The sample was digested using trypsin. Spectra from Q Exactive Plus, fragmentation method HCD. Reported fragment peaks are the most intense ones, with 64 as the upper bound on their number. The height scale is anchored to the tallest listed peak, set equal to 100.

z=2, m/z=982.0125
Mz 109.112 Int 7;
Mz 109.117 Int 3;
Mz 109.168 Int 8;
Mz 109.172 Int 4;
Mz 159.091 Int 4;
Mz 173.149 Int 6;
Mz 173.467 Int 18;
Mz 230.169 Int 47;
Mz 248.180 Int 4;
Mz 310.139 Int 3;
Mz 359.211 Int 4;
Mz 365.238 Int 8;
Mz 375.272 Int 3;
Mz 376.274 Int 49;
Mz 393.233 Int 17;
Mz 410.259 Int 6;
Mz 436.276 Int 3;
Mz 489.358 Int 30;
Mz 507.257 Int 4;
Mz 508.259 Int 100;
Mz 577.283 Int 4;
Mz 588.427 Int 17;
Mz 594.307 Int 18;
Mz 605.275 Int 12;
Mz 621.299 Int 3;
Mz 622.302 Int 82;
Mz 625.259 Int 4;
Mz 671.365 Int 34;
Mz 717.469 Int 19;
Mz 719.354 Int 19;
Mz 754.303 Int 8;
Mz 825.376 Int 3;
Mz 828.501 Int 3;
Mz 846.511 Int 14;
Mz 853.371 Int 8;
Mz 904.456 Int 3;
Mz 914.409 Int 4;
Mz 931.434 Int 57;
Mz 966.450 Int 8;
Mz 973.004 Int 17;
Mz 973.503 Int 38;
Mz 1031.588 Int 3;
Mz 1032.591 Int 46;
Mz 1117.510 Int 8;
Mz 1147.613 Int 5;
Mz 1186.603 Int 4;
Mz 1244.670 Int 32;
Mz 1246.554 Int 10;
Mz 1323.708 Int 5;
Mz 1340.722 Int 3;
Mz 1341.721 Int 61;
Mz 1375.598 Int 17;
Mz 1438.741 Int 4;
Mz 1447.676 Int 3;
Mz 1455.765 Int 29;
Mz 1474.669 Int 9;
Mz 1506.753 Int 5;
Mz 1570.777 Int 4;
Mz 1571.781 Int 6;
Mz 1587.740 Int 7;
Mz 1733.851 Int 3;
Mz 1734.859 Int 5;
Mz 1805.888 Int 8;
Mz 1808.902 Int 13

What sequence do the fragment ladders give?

For the precursor at m/z 982.0125 in charge state 2+, the neutral mass is 1962.010 Da.

The y ions, taken from the C-terminus, build up from water plus a proton (19.018):
y1 376.274: +357.256 = K(+229.16)
y2 489.358: +113.084 = L/I
y3 588.427: +99.069 = V
y4 717.469: +129.042 = E
y5 846.511: +129.042 = E
y6 1032.591: +186.080 = W
y7 1147.613: +115.022 = D
y8 1244.670: +97.057 = P
y9 1341.721: +97.051 = P
y10 1455.765: +114.044 = N
y11 1570.777: +115.012 = D
Interval from the last y ion to the full peptide (MH+): 392.24 = Y with the terminal +229.16

b series, read from the N-terminus, starting from a proton (1.007):
b1 393.233: +392.226 = Y with the terminal +229.16
b2 508.259: +115.026 = D
b3 622.302: +114.043 = N
b4 719.354: +97.052 = P
b6 931.434: +212.080 = possibly D + P (order not shown)
b7 1117.510: +186.076 = W
b8 1246.554: +129.044 = E
b9 1375.598: +129.044 = E
b10 1474.669: +99.071 = V
b11 1587.740: +113.071 = L/I
MH+ - H2O - last b ion: 357.27 = K(+229.16)

The matching sequence is [TMT6plex]-YDNPPDWEEVIK[TMT6plex], which has a calculated mass of 1962.014 Da. The ladders do not distinguish L from I.

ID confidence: 99%
Assignments: 159.091 (imm. W); 230.169 (cleaved tag); 310.139 (PPD internal); 365.238 (a(1)); 376.274 (y(1)); 393.233 (b(1)); 489.358 (y(2)); 508.259 (b(2)); 588.427 (y(3)); 594.307 (a(3)); 605.275 (b(3)-NH3); 622.302 (b(3)); 625.259 (PPDWE internal); 671.365 (y(9)++); 717.469 (y(4)); 719.354 (b(4)); 754.303 (PPDWEE internal); 828.501 (y(5)-H2O); 846.511 (y(5)); 914.409 (b(6)-NH3); 931.434 (b(6)); 973.004 (precursor-H2O++); 973.503 (precursor-NH3++); 1032.591 (y(6)); 1117.510 (b(7)); 1147.613 (y(7)); 1244.670 (y(8)); 1246.554 (b(8)); 1323.708 (y(9)-H2O); 1341.721 (y(9)); 1375.598 (b(9)); 1438.741 (y(10)-NH3); 1455.765 (y(10)); 1474.669 (b(10)); 1570.777 (y(11)); 1571.781 (y(11) isotope); 1587.740 (b(11))